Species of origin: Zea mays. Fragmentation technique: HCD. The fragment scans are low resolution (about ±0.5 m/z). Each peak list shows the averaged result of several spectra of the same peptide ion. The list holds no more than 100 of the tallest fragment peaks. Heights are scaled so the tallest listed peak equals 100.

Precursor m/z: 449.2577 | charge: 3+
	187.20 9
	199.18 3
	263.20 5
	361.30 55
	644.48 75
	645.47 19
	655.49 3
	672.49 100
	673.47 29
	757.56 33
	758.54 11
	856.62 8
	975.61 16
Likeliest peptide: ITRPGFLAEVSR
ID confidence: 90%
Mods: none
Monoisotopic mass: 1344.7514 Da
Intensity explained: 61%
Bonds covered: 5 of 11
Order not fixed by the main ion series: I1-R3, P4-G5, L7-A8, V10-R12
Peak assignments:
a2 187.20
b5++ 263.20
y3 361.30
b6-NH3 655.49
b6 672.49
b6 isotope 673.47
b8 856.62
y9 975.61